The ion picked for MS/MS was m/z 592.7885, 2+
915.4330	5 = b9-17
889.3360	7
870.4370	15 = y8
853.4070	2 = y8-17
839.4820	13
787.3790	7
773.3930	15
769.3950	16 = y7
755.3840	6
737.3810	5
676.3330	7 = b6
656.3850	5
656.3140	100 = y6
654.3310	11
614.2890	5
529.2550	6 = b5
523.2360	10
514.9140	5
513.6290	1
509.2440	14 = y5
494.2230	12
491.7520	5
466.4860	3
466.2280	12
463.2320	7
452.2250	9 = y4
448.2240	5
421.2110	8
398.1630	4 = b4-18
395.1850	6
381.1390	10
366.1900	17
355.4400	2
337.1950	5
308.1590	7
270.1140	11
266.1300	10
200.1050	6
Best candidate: EGQTLFGAQHP
Est. probability: 99%
Molecular formula: C52H77N15O17
Intensity explained: 45%
Bonds covered: 5 of 10
Protein: 3-hydroxyisobutyrate dehydrogenase (CHLRE_14g630859v5, A0A2K3CYQ5)
Protein positions: 393-403

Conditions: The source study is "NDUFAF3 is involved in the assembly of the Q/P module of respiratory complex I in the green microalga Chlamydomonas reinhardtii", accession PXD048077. Biological source: Chlamydomonas reinhardtii. Conditions of this sample: material: purified mitochondria; extract: immunoprecipitation eluate. Protease used: trypsin. The instrument in this experiment was Q Exactive.